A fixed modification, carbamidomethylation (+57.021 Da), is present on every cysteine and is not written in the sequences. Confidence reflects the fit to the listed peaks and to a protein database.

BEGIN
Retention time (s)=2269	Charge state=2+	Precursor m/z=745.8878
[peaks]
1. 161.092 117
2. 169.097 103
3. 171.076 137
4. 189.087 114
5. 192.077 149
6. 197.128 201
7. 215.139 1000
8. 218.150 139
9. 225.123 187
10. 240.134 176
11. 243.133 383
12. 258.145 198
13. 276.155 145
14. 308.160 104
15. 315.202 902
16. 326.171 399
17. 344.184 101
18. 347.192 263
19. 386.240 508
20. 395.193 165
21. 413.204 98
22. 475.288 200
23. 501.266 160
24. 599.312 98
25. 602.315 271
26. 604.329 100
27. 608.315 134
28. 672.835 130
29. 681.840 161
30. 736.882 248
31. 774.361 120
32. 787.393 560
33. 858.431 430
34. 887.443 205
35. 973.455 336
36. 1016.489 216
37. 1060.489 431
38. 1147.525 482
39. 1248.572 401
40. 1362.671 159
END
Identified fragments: 276.155: y2, 347.192: y3, 475.288: y4, 604.329: y5, 1362.671: y13, 681.840: y13²⁺, 774.361: b8, 887.443: b9, 1016.489: b10, 608.315: b12²⁺, 672.835: b13²⁺, 258.145: y2-H2O, 169.097: b2-NH3, 599.312: b12-H2O²⁺, 736.882: parent-H2O²⁺
Suggested sequence: KGGTTEEAIEKAEK (0.99)
Molecular formula: C62H107N17O25
Error: -0.9 ppm
Matched intensity: 24%
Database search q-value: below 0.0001
Source protein: Leucine--tRNA ligase (leuS, Q5LMY0)
Residues: 289-302
Organism: Ruegeria pomeroyi
Order not shown by the fragments: G2-A8

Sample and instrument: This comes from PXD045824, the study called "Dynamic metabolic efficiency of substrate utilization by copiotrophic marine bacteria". Species in the dataset: Alteromonas macleodii and Ruegeria pomeroyi DSS-3. The sample: strain: DSS-3; material: cells; medium: glucose + acetate. Digested with trypsin. Mass spectrometer used: Orbitrap Fusion.